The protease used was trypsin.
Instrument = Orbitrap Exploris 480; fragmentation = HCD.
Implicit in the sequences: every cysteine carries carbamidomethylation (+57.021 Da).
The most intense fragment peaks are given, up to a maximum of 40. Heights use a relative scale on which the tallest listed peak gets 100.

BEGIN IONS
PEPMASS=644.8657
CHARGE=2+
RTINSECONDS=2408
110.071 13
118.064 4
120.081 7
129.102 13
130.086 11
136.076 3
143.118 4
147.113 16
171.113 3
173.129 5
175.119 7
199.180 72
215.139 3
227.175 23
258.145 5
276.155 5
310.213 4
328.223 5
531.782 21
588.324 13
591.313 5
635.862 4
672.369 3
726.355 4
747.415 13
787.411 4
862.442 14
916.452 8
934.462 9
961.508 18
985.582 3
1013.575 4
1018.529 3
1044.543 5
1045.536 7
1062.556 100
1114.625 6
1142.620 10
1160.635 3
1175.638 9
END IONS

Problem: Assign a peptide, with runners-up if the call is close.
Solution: LITVDRPFAEK
Reliability: secure

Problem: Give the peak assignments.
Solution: 1062.556 (y9), 199.180 (a2), 227.175 (b2), 531.782 (y9^2), 961.508 (y8), 147.113 (y1), 862.442 (y7), 588.324 (y10^2), 747.415 (y6), 129.102 (y1-H2O), 130.086 (y1-NH3), 1142.620 (b10), 1175.638 (y10), 120.081 (F immonium), 1045.536 (y9-NH3), 1114.625 (a10), 328.223 (b3), 1044.543 (y9-H2O), 258.145 (y2-H2O), 591.313 (y5), 276.155 (y2), 635.862 (prec-H2O^2), 1013.575 (b9), 310.213 (b3-H2O), 215.139 (internal IT), 985.582 (a9)

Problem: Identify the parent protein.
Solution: Dirigent protein (HID58_011866, A0ABQ8DZH4, Brassica napus), residues 204 to 214 (shared; other genes: 8).

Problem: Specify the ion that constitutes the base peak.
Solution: The ion y9 gives the peak at m/z 1062.556; it corresponds to the last 9 residues (TVDRPFAEK), charge 1+.